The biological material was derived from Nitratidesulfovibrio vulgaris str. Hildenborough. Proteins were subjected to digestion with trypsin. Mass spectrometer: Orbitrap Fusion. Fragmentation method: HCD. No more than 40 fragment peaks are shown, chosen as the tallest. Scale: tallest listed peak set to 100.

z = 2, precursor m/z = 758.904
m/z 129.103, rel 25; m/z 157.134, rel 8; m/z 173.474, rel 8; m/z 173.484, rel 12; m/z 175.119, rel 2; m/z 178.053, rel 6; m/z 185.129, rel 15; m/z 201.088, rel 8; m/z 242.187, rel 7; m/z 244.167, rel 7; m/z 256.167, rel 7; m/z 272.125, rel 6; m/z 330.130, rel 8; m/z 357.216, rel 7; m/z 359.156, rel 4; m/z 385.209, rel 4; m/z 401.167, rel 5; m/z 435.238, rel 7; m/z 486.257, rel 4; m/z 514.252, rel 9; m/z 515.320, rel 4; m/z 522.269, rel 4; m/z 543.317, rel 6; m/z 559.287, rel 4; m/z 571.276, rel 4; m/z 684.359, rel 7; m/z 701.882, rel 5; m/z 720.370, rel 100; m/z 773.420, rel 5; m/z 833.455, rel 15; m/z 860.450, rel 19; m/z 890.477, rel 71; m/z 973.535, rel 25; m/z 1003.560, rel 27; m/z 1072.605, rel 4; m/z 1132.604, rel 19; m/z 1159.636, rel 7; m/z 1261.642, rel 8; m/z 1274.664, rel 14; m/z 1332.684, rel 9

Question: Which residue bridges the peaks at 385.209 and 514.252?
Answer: Here the gap is 129.043, a match for glutamate (E) with its residue mass of 129.043.

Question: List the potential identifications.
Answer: LAAEELGLPTSPYR
Confidence in the match: 99%

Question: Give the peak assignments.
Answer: 157.134: a2; 175.119: y1; 185.129: b2; 201.088: internal-AE; 256.167: b3; 272.125: internal-AAE; 330.130: internal-AEE; 385.209: b4; 401.167: internal-AAEE; 435.238: y3; 486.257: a5; 514.252: b5; 522.269: y4; 684.359: b7; 720.370: y6; 833.455: y7; 890.477: y8; 1003.560: y9; 1132.604: y10; 1261.642: y11; 1332.684: y12
Probable co-eluting peptide: LKDSVLSTINSNPK (2+, m/z 758.42): 242.187: b2; 244.167: y2; 357.216: b3; 543.317: b5; 559.287: y5; 773.420: y7; 860.450: y8; 973.535: y9; 1072.605: y10; 1159.636: y11; 1274.664: y12